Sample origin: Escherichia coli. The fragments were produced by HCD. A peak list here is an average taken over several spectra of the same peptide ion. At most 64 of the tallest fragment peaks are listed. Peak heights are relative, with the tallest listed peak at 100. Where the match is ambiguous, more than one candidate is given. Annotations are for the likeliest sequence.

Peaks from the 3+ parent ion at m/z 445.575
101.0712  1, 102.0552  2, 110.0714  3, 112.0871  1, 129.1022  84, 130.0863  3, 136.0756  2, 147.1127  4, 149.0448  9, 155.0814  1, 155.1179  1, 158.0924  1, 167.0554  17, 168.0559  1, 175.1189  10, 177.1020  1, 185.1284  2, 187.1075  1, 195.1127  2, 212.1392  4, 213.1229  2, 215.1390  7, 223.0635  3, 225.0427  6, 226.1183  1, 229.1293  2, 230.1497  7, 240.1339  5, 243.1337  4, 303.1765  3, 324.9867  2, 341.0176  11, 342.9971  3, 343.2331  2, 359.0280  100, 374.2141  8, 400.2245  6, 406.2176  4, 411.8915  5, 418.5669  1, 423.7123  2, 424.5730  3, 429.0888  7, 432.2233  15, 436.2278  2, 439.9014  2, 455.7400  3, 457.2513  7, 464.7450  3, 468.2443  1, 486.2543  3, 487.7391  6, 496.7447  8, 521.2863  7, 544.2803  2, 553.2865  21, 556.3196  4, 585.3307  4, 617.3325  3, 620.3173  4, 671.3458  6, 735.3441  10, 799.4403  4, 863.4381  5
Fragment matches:
| m/z | ion |
|---|---|
| 175.1189 | y1 +R |
| 303.1765 | y2 +Q |
| 374.2141 | y3 +A |
| 620.3173 | y5 +VM[Oxidation] |
| 735.3441 | y6 +D |
| 863.4381 | y7 +K |
| 432.2233 | y7(2+) |
| 496.7447 | y8(2+) +E |
| 553.2865 | y9(2+) +L |
| 617.3325 | y10(2+) +K |
| 411.8915 | y10(3+) |
| 230.1497 | b2 +TK |
| 343.2331 | b3 +L |
| 158.0924 | y1-NH3 |
| 457.2513 | y4-CH4SO |
| 556.3196 | y5-CH4SO |
| 671.3458 | y6-CH4SO |
| 799.4403 | y7-CH4SO |
| 400.2245 | y7-CH4SO(2+) |
| 423.7123 | y7-NH3(2+) |
| 464.7450 | y8-CH4SO(2+) |
| 487.7391 | y8-H2O(2+) |
| 521.2863 | y9-CH4SO(2+) |
| 544.2803 | y9-H2O(2+) |
| 585.3307 | y10-CH4SO(2+) |
| 212.1392 | b2-H2O |
| 213.1229 | b2-NH3 |
| 439.9014 | precursor-NH3(3+) |
| 486.2543 | internal LEKD |
| 101.0712 | immonium Q |
| 102.0552 | immonium E |
| 112.0871 | immonium R-NH3 |
Match: TKLEKDVM[Oxidation]AQR (secure, 99%)
Formula: C55H99N17O19S; Monoisotopic mass: 1333.7024 Da; Cleavages seen: 9 of 10; Protein match: Chaperone protein Skp (skp, P0AEU7); Taxon: Escherichia coli; Order taken from the database: V7-M8